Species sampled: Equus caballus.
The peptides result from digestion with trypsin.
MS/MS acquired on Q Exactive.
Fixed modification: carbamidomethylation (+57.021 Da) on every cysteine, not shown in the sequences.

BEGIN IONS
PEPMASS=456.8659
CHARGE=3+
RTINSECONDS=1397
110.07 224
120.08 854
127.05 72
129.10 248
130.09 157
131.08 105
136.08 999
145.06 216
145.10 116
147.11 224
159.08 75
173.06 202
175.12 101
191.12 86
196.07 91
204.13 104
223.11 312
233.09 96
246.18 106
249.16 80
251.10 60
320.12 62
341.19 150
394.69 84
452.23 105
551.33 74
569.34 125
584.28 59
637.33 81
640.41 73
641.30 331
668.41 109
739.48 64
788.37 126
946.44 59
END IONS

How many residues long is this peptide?
It has 13 residues.

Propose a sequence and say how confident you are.
DGSYSAFGDQHGK [99%]

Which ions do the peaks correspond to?
* 110.07 = Imm-H
* 120.08 = Imm-F
* 129.10 = y1-18
* 130.09 = y1-17
* 131.08 = SA-28 internal
* 136.08 = Imm-Y
* 145.06 = a2
* 147.11 = y1
* 159.08 = SA internal
* 173.06 = b2
* 204.13 = y2
* 223.11 = SY-28 internal
* 233.09 = SY-18 internal
* 251.10 = SY internal
* 320.12 = FGD internal
* 341.19 = y3
* 394.69 = y7^2
* 452.23 = y4-17
* 584.28 = y5
* 641.30 = y6
* 788.37 = y7
* 946.44 = y9